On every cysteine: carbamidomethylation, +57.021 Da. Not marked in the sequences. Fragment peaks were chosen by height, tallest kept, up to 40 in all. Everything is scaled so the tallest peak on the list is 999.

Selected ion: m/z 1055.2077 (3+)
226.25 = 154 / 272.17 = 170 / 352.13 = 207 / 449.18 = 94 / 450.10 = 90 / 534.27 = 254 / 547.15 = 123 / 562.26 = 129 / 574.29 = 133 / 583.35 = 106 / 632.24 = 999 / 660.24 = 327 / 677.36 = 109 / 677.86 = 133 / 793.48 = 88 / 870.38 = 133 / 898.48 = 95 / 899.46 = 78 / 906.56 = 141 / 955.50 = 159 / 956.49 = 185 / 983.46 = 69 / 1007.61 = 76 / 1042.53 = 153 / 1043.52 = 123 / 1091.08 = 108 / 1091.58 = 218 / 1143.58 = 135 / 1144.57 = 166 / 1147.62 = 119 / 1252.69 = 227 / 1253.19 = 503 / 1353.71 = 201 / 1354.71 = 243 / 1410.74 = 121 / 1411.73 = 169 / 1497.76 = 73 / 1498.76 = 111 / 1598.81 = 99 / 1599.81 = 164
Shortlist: {"[Gln->pyro-Glu]-QNS[Phospho]GPIPILPTTGLITSGPITSGPLNSSGAPR": 0.90}
Modifications: cyclisation to pyroglutamate on the N-terminus and phosphorylation on S3; Molecular formula: C135H224N37O48P; Calculated monoisotopic mass: 3162.5962 Da; Share of listed intensity explained: 82%; Backbone bonds with an ion: 15 of 31; Source protein: (thale cress) hypothetical protein (AXX17_At1g73560, A0A178WI32); Location: 129-160
What each peak is: 272.17 is y_2, 574.29 is y_6, 898.48 is y_9, 955.50 is y_10, 1042.53 is y_11, 1143.58 is y_12, 1353.71 is y_14, 677.36 is y_14 2+, 1410.74 is y_15, 1497.76 is y_16, 1598.81 is y_17, 1091.08 is y_23 2+, 1147.62 is y_24 2+, 1252.69 is y_26 2+, 450.10 is b_4, 547.15 is b_5, 660.24 is b_6, 870.38 is b_8, 983.46 is b_9, 352.13 is b_4-H3PO4, 449.18 is b_5-H3PO4, 562.26 is b_6-H3PO4, 632.24 is a_6, 583.35 is internal-PTTGLI, 1091.58 is y_23 2+ 13C, 1144.57 is y_12 13C, 1253.19 is y_26 2+ 13C, 1354.71 is y_14 13C, 1411.73 is y_15 13C, 1498.76 is y_16 13C, 1599.81 is y_17 13C

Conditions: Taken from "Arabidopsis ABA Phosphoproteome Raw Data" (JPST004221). This one is from Arabidopsis thaliana. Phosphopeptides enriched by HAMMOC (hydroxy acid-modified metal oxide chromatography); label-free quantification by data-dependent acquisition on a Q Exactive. The sample: strain: Col-0; genotype: wild type; material: shoot; treatment: abscisic acid (ABA); dose: 50 µM; time: 90 min; extract: phosphopeptide enrichment (HAMMOC). The proteins were cleaved with trypsin. The peptide ions were fragmented by HCD; the mass spectrometer was Q Exactive.